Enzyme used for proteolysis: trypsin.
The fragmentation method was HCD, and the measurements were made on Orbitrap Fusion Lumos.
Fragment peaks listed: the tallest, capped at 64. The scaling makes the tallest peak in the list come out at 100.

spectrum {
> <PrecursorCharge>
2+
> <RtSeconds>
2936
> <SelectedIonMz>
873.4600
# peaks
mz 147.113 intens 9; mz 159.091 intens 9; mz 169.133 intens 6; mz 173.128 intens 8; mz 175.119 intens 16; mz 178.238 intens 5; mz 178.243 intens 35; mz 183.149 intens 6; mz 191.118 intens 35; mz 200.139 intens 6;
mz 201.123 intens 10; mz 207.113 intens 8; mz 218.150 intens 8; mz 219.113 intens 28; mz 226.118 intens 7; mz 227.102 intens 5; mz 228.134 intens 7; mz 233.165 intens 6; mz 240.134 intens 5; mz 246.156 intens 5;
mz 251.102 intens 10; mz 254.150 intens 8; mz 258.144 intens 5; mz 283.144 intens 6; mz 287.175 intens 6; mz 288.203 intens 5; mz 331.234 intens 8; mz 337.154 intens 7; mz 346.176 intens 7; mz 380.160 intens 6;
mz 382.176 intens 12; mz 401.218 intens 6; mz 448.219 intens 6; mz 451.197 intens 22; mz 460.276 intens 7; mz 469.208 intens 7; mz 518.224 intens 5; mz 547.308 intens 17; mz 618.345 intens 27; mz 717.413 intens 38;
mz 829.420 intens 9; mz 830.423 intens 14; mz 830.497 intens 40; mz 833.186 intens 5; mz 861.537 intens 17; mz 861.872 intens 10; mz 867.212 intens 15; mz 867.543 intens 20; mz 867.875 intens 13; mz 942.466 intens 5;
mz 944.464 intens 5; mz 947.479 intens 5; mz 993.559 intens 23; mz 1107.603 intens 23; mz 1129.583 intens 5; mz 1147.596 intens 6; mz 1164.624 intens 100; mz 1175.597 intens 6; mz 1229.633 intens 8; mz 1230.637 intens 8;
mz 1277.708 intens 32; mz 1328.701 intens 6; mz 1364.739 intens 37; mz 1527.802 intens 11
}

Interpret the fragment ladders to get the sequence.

From precursor m/z 873.4600 and charge 2+, the neutral mass comes to 1744.905 Da.

Series: y; read from: C-terminus; start: water plus a proton (19.018):
y1 147.113: +128.095 = K
y2 218.150: +71.037 = A
y3 331.234: +113.084 = L/I
y4 460.276: +129.042 = E
y5 547.308: +87.032 = S
y6 618.345: +71.037 = A
y7 717.413: +99.068 = V
y8 830.497: +113.084 = L/I
y9 993.559: +163.062 = Y
y10 1107.603: +114.044 = N
y11 1164.624: +57.021 = G
y12 1277.708: +113.084 = L/I
y13 1364.739: +87.031 = S
y14 1527.802: +163.063 = Y
Subtracting the last y ion from MH+: 218.11 = a mass that would fit A + F

b series, reading in from the N-terminus, initial value a proton (1.007):
b2 219.113: +218.106 = a mass that would fit A + F
b3 382.176: +163.063 = Y
b4 469.208: +87.032 = S

So far the sequence reads [218.106]YSLGNYLVASELAK, with masses in place of the unread parts. L = Leu or Ile.

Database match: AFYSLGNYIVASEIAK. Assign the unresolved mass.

218.106 Da is AF, whose residues add up to 218.106.
Peptide mass: 1744.904 Da (calculated).

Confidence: 99%
What each peak is: 147.113 (y1); 218.150 (y2); 331.234 (y3); 460.276 (y4); 547.308 (y5); 618.345 (y6); 717.413 (y7); 830.497 (y8); 993.559 (y9); 1107.603 (y10); 1164.624 (y11); 1277.708 (y12); 1364.739 (y13); 1527.802 (y14); 219.113 (b2); 382.176 (b3); 469.208 (b4); 200.139 (y2-H2O); 201.123 (y2-NH3); 1147.596 (y11-NH3); 829.420 (y15-NH3++); 451.197 (b4-H2O); 191.118 (a2); 240.134 (int SLG-H2O); 251.102 (int YS); 258.144 (int SLG); 448.219 (int LGNY)